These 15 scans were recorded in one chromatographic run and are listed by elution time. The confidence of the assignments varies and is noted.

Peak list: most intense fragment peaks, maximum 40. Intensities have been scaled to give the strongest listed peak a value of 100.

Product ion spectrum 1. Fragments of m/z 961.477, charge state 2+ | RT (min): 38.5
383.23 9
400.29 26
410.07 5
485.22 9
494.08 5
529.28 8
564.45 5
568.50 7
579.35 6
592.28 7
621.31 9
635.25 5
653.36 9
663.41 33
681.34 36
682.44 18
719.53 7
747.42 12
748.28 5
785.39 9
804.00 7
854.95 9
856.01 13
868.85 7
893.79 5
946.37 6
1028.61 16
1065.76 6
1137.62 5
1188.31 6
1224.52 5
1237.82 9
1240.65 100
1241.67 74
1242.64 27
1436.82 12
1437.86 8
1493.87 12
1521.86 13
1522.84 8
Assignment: ADAGLGPVPDATAQQEPGAR with an M+1 precursor (high)
Elemental formula: C80H129N25O30
Theoretical neutral mass: 1919.9337 Da
Cleavages seen: 9 of 19
Fragment ions: 383.23 y4-NH3, 400.29 y4, 410.07 b5-H2O, 485.22 b6, 529.28 y5, 564.45 b7-H2O, 653.36 a8, 663.41 b8-H2O, 681.34 b8, 682.44 b8 iso1, 747.42 y15++, 785.39 y7, 804.00 y16++, 946.37 b11-H2O, 1028.61 y10, 1065.76 b12, 1240.65 y12, 1241.67 y12 iso1, 1436.82 y14, 1437.86 y14 iso1, 1493.87 y15, 1521.86 b16, 1522.84 b16 iso1

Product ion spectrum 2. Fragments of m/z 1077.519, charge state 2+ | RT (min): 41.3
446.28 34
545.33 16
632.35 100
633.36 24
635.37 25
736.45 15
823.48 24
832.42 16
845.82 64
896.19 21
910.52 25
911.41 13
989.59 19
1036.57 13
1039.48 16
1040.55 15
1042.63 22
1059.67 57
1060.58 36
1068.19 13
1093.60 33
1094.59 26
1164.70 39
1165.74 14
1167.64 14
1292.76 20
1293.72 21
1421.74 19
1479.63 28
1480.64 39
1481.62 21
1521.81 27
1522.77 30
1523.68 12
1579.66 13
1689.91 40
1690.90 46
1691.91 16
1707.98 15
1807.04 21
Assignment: GSAFTPATQQAGGM[+15.9949]TVSVVGDR with an M+1 precursor (very high)
Elemental formula: C89H145N27O33S
Theoretical neutral mass: 2152.0219 Da
Cleavages seen: 10 of 21
Fragment ions: 446.28 y4, 545.33 y5, 632.35 b7 or y6, 832.42 y8, 845.82 y17++, 896.19 y18++, 989.59 b10, 1036.57 y10, 1042.63 b11-H2O, 1068.19 precursor-H2O++, 1093.60 y11, 1094.59 y11 iso1, 1164.70 y12, 1165.74 y12 iso1, 1292.76 y13, 1521.81 y15 or b16, 1689.91 y17, 1707.98 b18, 1807.04 b19

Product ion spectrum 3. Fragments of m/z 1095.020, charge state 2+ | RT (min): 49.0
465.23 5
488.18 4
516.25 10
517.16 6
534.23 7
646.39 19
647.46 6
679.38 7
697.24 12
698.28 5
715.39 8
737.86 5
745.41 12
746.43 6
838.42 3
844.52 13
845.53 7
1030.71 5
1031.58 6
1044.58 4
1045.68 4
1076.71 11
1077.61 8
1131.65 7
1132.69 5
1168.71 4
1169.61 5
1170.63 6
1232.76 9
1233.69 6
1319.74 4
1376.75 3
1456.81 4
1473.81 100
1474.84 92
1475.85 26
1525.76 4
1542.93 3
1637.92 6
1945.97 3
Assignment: YSVDSYPGSTSSIVVGSEEPK with an M+1 precursor (very high)
Elemental formula: C95H146N22O37
Theoretical neutral mass: 2187.0219 Da
Cleavages seen: 10 of 20
Fragment ions: 465.23 b4, 534.23 b5-H2O, 646.39 y6, 647.46 y6 iso1, 697.24 b6-H2O, 698.28 b6-H2O iso1, 715.39 b6, 745.41 y7, 746.43 y7 iso1, 844.52 y8, 845.53 y8 iso1, 1044.58 y10, 1131.65 y11, 1132.69 y11 iso1, 1232.76 y12, 1233.69 y12 iso1, 1319.74 y13, 1376.75 y14, 1456.81 y15-NH3, 1473.81 y15, 1474.84 y15 iso1, 1525.76 b15-NH3, 1542.93 b15

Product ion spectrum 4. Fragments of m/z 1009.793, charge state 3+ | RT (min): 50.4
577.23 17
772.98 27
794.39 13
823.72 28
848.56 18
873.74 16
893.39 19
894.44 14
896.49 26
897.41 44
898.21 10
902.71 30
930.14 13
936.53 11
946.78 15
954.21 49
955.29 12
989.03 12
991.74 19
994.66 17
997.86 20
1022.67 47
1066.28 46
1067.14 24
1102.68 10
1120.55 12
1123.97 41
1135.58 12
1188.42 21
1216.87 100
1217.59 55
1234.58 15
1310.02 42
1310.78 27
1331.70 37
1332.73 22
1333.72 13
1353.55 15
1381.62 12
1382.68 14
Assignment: YGTSWGEDSHNFTGRPVIEVC[+57.0215]QEMAR with an M+1 precursor (low); YGTSWGEDSHN[+0.9840]FTGRPVIEVC[+57.0215]QEMAR (low)
Deamidation and a 13C precursor both add about 1 Da.
Fragment ions (first sequence): 577.23 b5-H2O, 772.98 y13++, 794.39 y6, 823.72 y14++, 848.56 b15++, 873.74 y22+++, 893.39 y7, 896.49 b8, 902.71 y23+++, 936.53 y24+++, 946.78 b17++, 954.21 y16++, 1022.67 y8 or y17++, 1066.28 y18++, 1120.55 b10, 1123.97 y19++, 1135.58 y9, 1188.42 y20++ or b21-H2O++, 1216.87 y21++, 1217.59 b11-NH3 or y10-NH3, 1234.58 y10 or b11, 1310.02 y22++, 1331.70 y11, 1332.73 y11 iso1, 1353.55 y23++ or a12, 1381.62 b12

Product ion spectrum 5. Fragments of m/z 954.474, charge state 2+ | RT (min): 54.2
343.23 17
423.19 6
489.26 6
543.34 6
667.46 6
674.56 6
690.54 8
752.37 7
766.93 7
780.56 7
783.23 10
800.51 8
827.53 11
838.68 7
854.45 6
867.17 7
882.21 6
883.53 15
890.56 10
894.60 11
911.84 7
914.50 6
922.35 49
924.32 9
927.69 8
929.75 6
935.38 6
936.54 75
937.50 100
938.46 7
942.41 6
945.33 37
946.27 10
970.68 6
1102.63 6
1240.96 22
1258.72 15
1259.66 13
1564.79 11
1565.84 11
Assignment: FC[+57.0215]DLIGVM[+15.9949]QHFTVPAR with an M+1 precursor (very high)
Elemental formula: C85H131N23O23S2
Theoretical neutral mass: 1905.9230 Da
Cleavages seen: 9 of 15
Fragment ions: 343.23 y3, 423.19 b3, 543.34 y5, 690.54 y6, 783.23 b13++, 800.51 y14++, 827.53 y7, 867.17 b15++, 945.33 precursor-H2O++, 1102.63 y9, 1258.72 y11, 1259.66 y11 iso1, 1564.79 b13, 1565.84 b13 iso1

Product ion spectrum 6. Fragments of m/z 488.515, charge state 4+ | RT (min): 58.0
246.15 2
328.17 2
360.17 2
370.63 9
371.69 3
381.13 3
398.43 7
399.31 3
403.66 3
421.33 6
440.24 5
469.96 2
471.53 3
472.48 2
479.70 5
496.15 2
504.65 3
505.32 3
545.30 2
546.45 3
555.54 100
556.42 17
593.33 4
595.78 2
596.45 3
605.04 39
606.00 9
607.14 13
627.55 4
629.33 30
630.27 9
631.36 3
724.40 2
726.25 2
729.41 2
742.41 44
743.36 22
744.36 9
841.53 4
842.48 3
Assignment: MPVVSDLVTELAGKEPHK with an M+1 precursor (very high)
Elemental formula: C86H144N22O27S
Theoretical neutral mass: 1949.0292 Da
Cleavages seen: 7 of 17
Fragment ions: 328.17 b3, 370.63 y10+++, 381.13 y3, 440.24 y8++, 555.54 y10++, 605.04 y11++, 607.14 y17+++, 629.33 b6, 630.27 b6 iso1, 742.41 b7, 743.36 b7 iso1, 841.53 b8, 842.48 b8 iso1

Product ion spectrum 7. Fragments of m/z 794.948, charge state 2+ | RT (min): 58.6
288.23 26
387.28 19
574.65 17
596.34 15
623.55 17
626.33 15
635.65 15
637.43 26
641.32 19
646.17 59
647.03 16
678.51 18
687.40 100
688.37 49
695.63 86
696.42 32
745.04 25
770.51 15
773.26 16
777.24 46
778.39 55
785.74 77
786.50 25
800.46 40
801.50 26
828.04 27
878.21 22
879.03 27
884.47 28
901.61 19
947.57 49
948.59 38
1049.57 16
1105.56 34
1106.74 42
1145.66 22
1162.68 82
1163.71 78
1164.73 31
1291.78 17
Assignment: VVVQGGTFLNDAVLR with an M+1 precursor (high); VVVQGGTFLN[+0.9840]DAVLR (very low)
Deamidation and a 13C precursor both add about 1 Da.
Elemental formula: C71H118N20O21
Theoretical neutral mass: 1586.8780 Da
Cleavages seen: 10 of 14
Fragment ions (first sequence): 288.23 y2, 387.28 y3, 641.32 b7, 646.17 y12++, 687.40 y6, 688.37 y6 iso1, 695.63 y13++, 745.04 y14++, 770.51 b8-H2O, 785.74 precursor-H2O++, 800.46 y7, 801.50 y7 iso1, 884.47 b9-NH3, 901.61 b9, 947.57 y8, 948.59 y8 iso1, 1105.56 y10, 1145.66 y11-NH3, 1162.68 y11

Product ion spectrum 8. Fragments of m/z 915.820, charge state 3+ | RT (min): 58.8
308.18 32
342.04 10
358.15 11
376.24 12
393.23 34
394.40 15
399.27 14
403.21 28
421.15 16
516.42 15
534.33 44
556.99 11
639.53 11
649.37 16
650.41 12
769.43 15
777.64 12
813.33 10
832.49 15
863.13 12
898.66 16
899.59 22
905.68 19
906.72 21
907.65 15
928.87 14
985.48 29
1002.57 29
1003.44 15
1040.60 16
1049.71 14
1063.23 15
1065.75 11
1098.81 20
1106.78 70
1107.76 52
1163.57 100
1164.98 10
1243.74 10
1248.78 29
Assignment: SYGLLDQNTYTFLVKPTAN[+0.9840]KTEIK (moderate)
Fragment ions: 308.18 b3, 393.23 a4, 403.21 b4-H2O, 421.15 b4, 534.33 b5, 649.37 b6, 832.49 y22+++, 905.68 y8, 985.48 y17++ or y9-NH3, 1002.57 y9, 1003.44 y9 iso1, 1106.78 y19++, 1163.57 y20++, 1243.74 b22++

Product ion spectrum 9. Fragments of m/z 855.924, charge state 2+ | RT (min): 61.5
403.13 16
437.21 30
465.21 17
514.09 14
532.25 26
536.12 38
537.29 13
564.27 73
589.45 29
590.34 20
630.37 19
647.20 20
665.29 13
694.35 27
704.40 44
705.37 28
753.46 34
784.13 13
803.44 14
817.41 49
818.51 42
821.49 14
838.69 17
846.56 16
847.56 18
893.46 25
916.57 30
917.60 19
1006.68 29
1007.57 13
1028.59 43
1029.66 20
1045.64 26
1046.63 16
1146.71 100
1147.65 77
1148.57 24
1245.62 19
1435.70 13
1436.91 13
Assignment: FGPYVTEVLDDAQAGK with an M+1 precursor (very high)
Elemental formula: C77H116N18O26
Theoretical neutral mass: 1708.8308 Da
Cleavages seen: 10 of 15
Fragment ions: 403.13 y4, 437.21 a4, 465.21 b4, 564.27 b5, 589.45 y6, 665.29 b6, 704.40 y7, 753.46 y14++, 817.41 y8, 846.56 precursor-H2O++, 893.46 b8, 916.57 y9, 917.60 y9 iso1, 1006.68 b9, 1007.57 b9 iso1, 1028.59 y10-NH3, 1029.66 y10-NH3 iso1, 1045.64 y10, 1046.63 y10 iso1, 1146.71 y11, 1147.65 y11 iso1, 1245.62 y12, 1435.70 b13

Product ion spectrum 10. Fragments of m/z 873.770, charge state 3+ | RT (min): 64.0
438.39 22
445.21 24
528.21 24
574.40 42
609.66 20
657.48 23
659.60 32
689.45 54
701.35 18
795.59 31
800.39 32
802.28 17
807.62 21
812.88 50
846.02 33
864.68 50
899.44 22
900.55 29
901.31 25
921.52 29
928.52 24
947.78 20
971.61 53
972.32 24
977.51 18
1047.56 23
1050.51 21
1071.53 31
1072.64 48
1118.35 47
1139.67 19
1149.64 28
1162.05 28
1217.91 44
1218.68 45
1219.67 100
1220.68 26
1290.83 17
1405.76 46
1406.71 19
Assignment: AILSEYNHPLVTMVETMDEAARK with an M+1 precursor (low); AILSEYN[+0.9840]HPLVTMVETMDEAARK (very low)
Deamidation and a 13C precursor both add about 1 Da.
Fragment ions (first sequence): 445.21 y4, 574.40 y5, 689.45 y6, 846.02 y15++, 921.52 y8, 928.52 b8, 971.61 y17++, 1050.51 y9, 1149.64 y10, 1217.91 y21++, 1219.67 b11-H2O, 1220.68 b11-H2O iso1

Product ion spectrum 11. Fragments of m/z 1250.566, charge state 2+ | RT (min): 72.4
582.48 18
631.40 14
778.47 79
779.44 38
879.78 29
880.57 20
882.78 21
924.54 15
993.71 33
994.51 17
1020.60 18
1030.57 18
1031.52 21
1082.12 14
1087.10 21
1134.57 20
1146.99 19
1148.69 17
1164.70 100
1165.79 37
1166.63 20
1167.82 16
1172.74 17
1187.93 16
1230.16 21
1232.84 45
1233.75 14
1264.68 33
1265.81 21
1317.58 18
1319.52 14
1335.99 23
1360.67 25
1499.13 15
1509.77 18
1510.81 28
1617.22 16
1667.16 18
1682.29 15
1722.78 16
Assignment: FYTDEGNYDMVGNN[+0.9840]TPVFFIR (low); FYTDEGNYDMVGN[+0.9840]NTPVFFIR (very low)
Fragment ions (first sequence): 582.48 y4, 778.47 y6, 779.44 y6 iso1, 879.78 y7, 1148.69 y10-NH3, 1264.68 y11, 1265.81 y11 iso1, 1317.58 b11-H2O, 1510.81 y13, 1722.78 b15

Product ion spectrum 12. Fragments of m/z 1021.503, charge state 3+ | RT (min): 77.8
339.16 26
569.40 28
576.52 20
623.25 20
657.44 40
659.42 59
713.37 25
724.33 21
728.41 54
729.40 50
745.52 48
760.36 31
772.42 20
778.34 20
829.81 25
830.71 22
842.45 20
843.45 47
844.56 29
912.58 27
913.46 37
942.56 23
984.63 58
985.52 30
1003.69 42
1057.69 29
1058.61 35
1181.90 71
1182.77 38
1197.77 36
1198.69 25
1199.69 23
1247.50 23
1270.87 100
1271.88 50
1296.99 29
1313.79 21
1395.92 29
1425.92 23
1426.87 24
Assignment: ALEGVVMELDDC[+57.0215]AFGNLVN[+0.9840]IEIGDDPKK (low); ALEGVVMELDDC[+57.0215]AFGN[+0.9840]LVNIEIGDDPKK (low)
Fragment ions (first sequence): 569.40 b6, 659.42 y6, 728.41 y13++, 745.52 y20+++, 772.42 y7, 942.56 b9, 1003.69 y18++, 1057.69 b10, 1181.90 y21++, 1247.50 y22++, 1296.99 y23++

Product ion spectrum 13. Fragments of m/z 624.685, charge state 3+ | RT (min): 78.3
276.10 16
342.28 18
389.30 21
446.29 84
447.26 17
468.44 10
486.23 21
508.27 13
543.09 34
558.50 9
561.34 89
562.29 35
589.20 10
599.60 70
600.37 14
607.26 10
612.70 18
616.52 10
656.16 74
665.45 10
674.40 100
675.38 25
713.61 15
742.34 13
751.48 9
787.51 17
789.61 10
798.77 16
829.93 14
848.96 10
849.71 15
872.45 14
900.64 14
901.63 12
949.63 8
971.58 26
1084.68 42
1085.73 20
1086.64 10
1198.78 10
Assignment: LVEMGQDVVILLDGITR with an M+1 precursor (very high)
Elemental formula: C82H143N21O26S
Theoretical neutral mass: 1870.0234 Da
Cleavages seen: 12 of 16
Fragment ions: 276.10 y2, 342.28 b3, 389.30 y3, 446.29 y4, 447.26 y4 iso1, 486.23 b9++, 543.09 b10++, 561.34 y5, 562.29 y5 iso1, 599.60 b11++, 607.26 y11++, 656.16 b12++, 674.40 y6, 675.38 y6 iso1, 713.61 b13++, 742.34 b14++, 787.51 y7, 789.61 b15-H2O++, 798.77 b15++, 829.93 y15++, 848.96 b16++, 872.45 b8, 900.64 y8, 971.58 b9, 1084.68 b10, 1085.73 b10 iso1

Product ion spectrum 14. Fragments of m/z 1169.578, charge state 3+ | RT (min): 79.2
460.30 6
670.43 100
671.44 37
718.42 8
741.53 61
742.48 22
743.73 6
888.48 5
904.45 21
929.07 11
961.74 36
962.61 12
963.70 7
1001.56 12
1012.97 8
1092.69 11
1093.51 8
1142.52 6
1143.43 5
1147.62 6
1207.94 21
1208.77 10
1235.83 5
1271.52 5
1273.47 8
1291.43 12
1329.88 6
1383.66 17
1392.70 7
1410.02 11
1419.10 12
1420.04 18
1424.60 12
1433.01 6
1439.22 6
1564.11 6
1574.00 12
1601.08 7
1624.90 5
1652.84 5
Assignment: GPIVM[+15.9949]VTN[+0.9840]QWAGSDGDIVSAVTQAMGYAPIVGER (low); GPIVM[+15.9949]VTNQWAGSDGDIVSAVTQAMGYAPIVGER with an M+1 precursor (very low); GPIVM[+15.9949]VTNQ[+0.9840]WAGSDGDIVSAVTQAMGYAPIVGER (very low)
Deamidation and a 13C precursor both add about 1 Da.
Fragment ions (first sequence): 460.30 y4, 670.43 y6, 671.44 y6 iso1, 741.53 y7, 742.48 y7 iso1, 904.45 y8, 961.74 y9, 962.61 y9 iso1, 1092.69 y10, 1093.51 y10 iso1, 1207.94 b24++, 1271.52 b12, 1291.43 y12, 1383.66 b27++, 1392.70 y13, 1419.10 b28++, 1574.00 b31++

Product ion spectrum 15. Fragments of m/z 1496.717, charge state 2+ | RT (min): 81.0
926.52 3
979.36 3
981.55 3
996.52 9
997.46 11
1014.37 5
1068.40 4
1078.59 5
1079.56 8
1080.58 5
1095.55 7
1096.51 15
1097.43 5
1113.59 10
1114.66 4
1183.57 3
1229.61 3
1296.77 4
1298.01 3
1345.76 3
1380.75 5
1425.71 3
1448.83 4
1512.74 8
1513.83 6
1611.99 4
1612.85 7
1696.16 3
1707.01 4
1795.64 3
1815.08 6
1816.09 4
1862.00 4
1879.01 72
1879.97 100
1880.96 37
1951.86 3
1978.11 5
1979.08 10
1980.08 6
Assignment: ETANSYYNAVPGIVSEIM[+15.9949]DQFAELTGR with an M+1 precursor (high)
Elemental formula: C130H199N33O46S
Theoretical neutral mass: 2990.3968 Da
Cleavages seen: 8 of 26
Fragment ions: 926.52 b8-NH3, 996.52 b9-H2O, 997.46 b9-NH3, 1014.37 b9, 1095.55 b10-H2O, 1096.51 b10-NH3, 1097.43 b10-NH3 iso1, 1113.59 b10, 1114.66 b10 iso1, 1183.57 y10, 1296.77 y11, 1345.76 y24++, 1380.75 b13, 1425.71 y12, 1512.74 y13, 1513.83 y13 iso1, 1611.99 y14, 1707.01 y15-H2O, 1862.00 y17-NH3, 1879.01 y17, 1879.97 y17 iso1, 1978.11 y18

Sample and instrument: The sample originates from Cutibacterium granulosum DSM 20700. Cleaved with trypsin. The peptide ions were fragmented by CID; the mass spectrometer was Orbitrap Fusion Lumos. The fragment scans are low resolution (about ±0.5 m/z).